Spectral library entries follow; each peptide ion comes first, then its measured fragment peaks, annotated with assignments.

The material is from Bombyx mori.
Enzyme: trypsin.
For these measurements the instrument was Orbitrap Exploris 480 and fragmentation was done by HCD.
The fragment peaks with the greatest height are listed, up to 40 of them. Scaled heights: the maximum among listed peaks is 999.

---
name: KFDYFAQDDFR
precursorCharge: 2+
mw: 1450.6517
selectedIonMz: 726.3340
mz_values: [1323.567,1304.555,1189.527,1176.498,1130.492,1078.456,1061.465,1004.410,994.525,950.463,898.409,832.357,751.337,717.329,716.827,680.299,652.780,639.810,582.295,526.269,501.206,480.267,479.264,447.258,437.216,426.165,391.197,367.182,366.179,322.188,276.172,262.141,231.150,199.108,187.144,186.124,177.103,175.120,169.097,159.092]
intensity_values: [561,97,177,752,91,88,648,414,169,168,444,150,412,245,166,119,268,187,273,89,160,157,105,272,186,85,119,188,175,999,88,402,200,93,90,211,111,320,87,156]
annotation: ["y10",null,null,"y9","b9",null,"y8",null,null,null,"y7",null,"y6","precursor-H2O^2+",null,"y5",null,null,null,null,null,null,null,null,"y3","internal-FDY","b3",null,null,"y2","b2",null,null,null,null,null,null,"y1",null,null]
Confidence: 99%